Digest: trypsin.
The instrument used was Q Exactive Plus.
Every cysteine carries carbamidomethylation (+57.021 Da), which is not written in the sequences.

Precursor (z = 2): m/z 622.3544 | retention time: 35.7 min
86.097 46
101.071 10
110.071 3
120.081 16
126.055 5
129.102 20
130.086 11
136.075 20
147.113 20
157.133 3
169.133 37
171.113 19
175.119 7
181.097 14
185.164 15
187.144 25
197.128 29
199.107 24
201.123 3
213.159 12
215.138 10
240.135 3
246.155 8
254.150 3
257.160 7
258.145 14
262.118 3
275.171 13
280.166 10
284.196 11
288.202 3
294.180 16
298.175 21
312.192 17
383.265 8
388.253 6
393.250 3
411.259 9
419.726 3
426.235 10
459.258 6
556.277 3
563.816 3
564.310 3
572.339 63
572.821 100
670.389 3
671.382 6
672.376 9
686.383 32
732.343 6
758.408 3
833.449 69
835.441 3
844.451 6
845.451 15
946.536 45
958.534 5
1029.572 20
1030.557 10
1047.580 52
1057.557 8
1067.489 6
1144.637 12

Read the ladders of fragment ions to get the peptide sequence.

The neutral mass of the precursor (m/z 622.3544, 2+) is 1242.694 Da.

y ions: C-terminus first, starting mass water plus a proton (19.018):
y1 147.113: +128.095 = K
y2 275.171: +128.058 = Q
y3 388.253: +113.082 = L/I
y5 572.339: +184.086 = a gap that could be P + S
y6 686.383: +114.044 = N
y7 833.449: +147.066 = F
y8 946.536: +113.087 = L/I
y9 1047.580: +101.044 = T
y10 1144.637: +97.057 = P
Delta (MH+ - last y): 99.06 = V

b ions, from the N-terminus, starting at a proton (1.007):
b2 197.128: +196.121 = a gap that could be P + V
b3 298.175: +101.047 = T
b4 411.259: +113.084 = L/I
b6 672.376: +261.117 = a gap that could be F + N

Reading, N- to C-terminus: VPTLFN<184.086>LQK (unresolved stretches are given as masses). Mass does not tell L from I, so L stands for either.

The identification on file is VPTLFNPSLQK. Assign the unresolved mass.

- PS: calculated 184.085, observed 184.086
Its calculated mass is 1242.697 Da, and the precursor gives 1242.694.

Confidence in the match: 0.99
Marked peaks: 572.82 y10++, 833.45 y7+, 572.34 y5+, 1047.58 y9+, 86.10 L/I immonium, 946.54 y8+, 169.13 a2+, 686.38 y6+, 197.13 b2+, 187.14 internal TL-CO, 199.11 internal PT, 298.18 b3+, 129.10 y1-H2O+, 147.11 y1+, 1029.57 y9-H2O+, 171.11 internal PT-CO, 312.19 internal PTL, 294.18 internal PTL-H2O, 120.08 F immonium, 181.10 internal PT-H2O, 258.15 y2-NH3+, 275.17 y2+, 1144.64 y10+, 130.09 y1-NH3+, 280.17 b3-H2O+, 215.14 internal TL, 1030.56 y9-NH3+, 426.24 internal PSLQ, 101.07 Q immonium, 411.26 b4+, 672.38 b6+, 383.27 a4+, 257.16 y2-H2O+, 388.25 y3+, 459.26 internal PTLF, 201.12 internal SL, 564.31 y10-NH3++, 262.12 internal FN, 393.25 b4-H2O+, 563.82 y10-H2O++